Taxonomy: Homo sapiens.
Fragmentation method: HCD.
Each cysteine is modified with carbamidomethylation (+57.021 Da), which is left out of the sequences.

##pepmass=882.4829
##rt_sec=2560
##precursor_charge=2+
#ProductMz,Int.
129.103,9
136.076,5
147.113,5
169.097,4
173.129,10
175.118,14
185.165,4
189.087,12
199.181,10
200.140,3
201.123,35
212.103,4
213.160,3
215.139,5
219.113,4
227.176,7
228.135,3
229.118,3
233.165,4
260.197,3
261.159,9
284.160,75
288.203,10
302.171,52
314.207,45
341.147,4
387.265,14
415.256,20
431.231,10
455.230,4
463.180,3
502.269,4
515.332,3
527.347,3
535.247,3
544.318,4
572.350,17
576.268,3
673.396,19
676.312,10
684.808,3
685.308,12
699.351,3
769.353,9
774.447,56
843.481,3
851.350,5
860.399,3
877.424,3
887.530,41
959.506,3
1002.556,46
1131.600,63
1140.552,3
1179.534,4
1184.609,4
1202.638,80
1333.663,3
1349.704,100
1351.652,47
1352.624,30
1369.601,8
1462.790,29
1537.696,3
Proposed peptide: TSIIFAEDITTGQVLR
Chance of being right: 0.99
Alternative assignments: none
Molecular formula: C78H130N20O26 | Monoisotopic mass: 1762.9465 Da | Error: +2.7 ppm | Explained intensity: 77% | Source protein: Nuclear pore membrane glycoprotein 210 (NUP210, Q8TEM1) | Species: Homo sapiens | Neutral mass: 1762.951 Da
Peak assignments: 1349.704 (y12); 1202.638 (y11); 284.160 (b3-18); 1131.600 (y10); 774.447 (y7); 302.171 (b3); 1002.556 (y9); 314.207 (internal SII); 887.530 (y8); 201.123 (internal SI); 1462.790 (y13); 415.256 (b4); 673.396 (y6); 572.350 (y5); 175.118 (y1); 189.087 (b2); 288.203 (y2); 173.129 (internal SI-28); 199.181 (internal II-28); 261.159 (internal IF); 227.176 (internal II); 215.139 (internal IT); 233.165 (internal IF-28); 219.113 (internal FA); 544.318 (b5-18); 185.165 (internal VL-28); 228.135 (internal QV); 213.160 (internal VL); 463.180 (internal FAED); 229.118 (internal DI); 877.424 (b8); 200.140 (internal QV-28); 515.332 (y4)